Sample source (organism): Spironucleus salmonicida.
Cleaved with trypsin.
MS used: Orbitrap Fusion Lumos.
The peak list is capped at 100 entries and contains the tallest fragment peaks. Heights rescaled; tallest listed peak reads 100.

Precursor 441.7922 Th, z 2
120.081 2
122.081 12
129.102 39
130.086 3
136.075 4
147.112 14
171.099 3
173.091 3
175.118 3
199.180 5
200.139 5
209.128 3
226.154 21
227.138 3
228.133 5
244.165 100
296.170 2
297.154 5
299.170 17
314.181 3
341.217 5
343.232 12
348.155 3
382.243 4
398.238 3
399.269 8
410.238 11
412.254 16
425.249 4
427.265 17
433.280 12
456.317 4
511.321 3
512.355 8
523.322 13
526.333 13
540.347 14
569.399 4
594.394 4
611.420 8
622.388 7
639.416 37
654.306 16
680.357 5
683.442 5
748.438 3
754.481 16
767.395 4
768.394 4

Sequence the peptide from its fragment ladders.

The neutral mass is 881.570 Da for the 2+ precursor at m/z 441.7922.

y series, C-terminal residue first, counted from water plus a proton (19.018):
y1 147.112: +128.094 = K
y2 244.165: +97.053 = P
y3 343.232: +99.067 = V
y4 456.317: +113.085 = L/I
y5 569.399: +113.082 = L/I
y6 683.442: +114.043 = N
y7 754.481: +71.039 = A
Intact peptide (MH+) less the final y ion: 128.10 = K

b ions, from the N-terminus, starting at a proton (1.007):
b2 200.139: +199.132 = possibly A + K (order not shown)
b3 314.181: +114.042 = N
b4 427.265: +113.084 = L/I
b5 540.347: +113.082 = L/I
b6 639.416: +99.069 = V
The gap from the last b ion to the whole peptide (MH+, less water) is 225.15, which corresponds to possibly K + P (order not shown)

The matched peptide reads KANIIVPK and has a calculated mass of 881.570 Da. The steps do not tell L from I, so the letters chosen there are not shown by the ladders.

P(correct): 99%
Fragment ions: {"147.11": "y1", "244.17": "y2", "343.23": "y3", "456.32": "y4", "569.40": "y5", "683.44": "y6", "754.48": "y7", "200.14": "b2", "314.18": "b3", "427.27": "b4", "540.35": "b5", "639.42": "b6", "129.10": "y1-H2O", "130.09": "y1-NH3", "226.15": "y2-H2O", "227.14": "y2-NH3", "296.17": "b3-H2O", "297.15": "b3-NH3", "410.24": "b4-NH3", "523.32": "b5-NH3", "622.39": "b6-NH3", "399.27": "a4", "512.36": "a5", "611.42": "a6", "433.28": "prec-NH3^2", "228.13": "internal-NI", "299.17": "internal-ANI", "341.22": "internal-NII", "412.25": "internal-ANII"}